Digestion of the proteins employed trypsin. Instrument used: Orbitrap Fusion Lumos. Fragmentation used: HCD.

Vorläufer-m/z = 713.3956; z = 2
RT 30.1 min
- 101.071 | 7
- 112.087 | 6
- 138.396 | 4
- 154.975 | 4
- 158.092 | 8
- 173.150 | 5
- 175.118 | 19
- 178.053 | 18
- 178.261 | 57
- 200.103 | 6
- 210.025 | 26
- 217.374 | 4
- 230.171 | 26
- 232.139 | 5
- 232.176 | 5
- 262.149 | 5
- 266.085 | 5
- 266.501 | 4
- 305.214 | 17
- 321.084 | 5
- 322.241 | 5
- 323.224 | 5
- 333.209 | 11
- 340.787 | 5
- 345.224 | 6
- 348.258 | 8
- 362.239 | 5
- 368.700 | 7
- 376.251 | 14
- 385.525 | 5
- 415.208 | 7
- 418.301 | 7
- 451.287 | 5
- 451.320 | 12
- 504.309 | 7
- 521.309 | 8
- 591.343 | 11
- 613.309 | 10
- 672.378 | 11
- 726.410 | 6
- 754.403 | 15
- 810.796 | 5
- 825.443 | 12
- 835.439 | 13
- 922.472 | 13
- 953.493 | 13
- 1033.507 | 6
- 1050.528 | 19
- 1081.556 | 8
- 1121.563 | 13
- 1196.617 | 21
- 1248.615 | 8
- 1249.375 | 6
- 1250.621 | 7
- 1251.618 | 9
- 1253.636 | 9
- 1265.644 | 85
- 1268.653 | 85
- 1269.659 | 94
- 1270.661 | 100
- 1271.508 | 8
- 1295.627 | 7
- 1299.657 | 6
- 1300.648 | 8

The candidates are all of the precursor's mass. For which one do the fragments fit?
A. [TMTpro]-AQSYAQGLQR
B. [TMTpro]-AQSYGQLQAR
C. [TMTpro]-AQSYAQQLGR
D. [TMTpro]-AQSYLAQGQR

C, i.e. [TMTpro]-AQSYAQQLGR. Count of matched b and y ions: 11 for A, 9 for B, 14 for C and 9 for D.

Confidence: 0.99
Peak identities: y9 1050.528, y1 175.118, tag ion 305.214, b4 754.403, b1 376.251, b6 953.493, y8 922.472, y7 835.439, b5 825.443, y6 672.378, b3 591.343, a1 348.258, y1-NH3 158.092, b7 1081.556, imm(Q) 101.071, b2 504.309, a4 726.410, imm(R-NH3) 112.087, y3 345.224, y9-NH3 1033.507, y2 232.139